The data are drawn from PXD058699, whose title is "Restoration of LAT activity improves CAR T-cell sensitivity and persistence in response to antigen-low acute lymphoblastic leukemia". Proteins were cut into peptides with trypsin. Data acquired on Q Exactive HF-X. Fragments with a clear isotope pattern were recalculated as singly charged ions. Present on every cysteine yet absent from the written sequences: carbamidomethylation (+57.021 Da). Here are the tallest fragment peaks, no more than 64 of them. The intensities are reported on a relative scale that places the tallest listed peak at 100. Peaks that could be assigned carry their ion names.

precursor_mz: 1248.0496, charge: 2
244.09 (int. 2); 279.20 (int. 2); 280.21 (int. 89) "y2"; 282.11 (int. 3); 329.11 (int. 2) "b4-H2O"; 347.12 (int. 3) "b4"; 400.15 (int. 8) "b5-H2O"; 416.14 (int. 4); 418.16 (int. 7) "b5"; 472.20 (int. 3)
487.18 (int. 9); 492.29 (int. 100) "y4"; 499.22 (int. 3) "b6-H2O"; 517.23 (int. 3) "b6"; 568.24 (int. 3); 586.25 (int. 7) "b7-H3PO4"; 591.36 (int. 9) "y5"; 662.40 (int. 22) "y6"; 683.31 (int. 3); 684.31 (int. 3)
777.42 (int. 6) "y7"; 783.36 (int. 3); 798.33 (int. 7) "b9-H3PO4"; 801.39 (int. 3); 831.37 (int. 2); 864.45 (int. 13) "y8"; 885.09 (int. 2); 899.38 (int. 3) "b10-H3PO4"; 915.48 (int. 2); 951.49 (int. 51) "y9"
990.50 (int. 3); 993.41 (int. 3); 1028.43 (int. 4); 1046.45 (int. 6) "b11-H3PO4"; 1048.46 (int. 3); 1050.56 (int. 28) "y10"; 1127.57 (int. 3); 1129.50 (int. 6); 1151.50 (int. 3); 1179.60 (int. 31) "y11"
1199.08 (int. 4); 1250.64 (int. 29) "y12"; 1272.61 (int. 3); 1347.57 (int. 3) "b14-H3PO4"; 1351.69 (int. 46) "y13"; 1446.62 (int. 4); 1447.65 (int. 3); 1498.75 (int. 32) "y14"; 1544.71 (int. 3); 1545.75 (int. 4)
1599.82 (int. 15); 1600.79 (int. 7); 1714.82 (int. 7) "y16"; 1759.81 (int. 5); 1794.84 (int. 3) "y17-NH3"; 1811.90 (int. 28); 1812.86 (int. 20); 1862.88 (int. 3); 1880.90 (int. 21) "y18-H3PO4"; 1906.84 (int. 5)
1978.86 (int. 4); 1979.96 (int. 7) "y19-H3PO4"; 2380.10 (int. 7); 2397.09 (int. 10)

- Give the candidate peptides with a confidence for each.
  GSSDAVS(ph)PDTFTAEVSSDAVPDVR(+6) (0.99)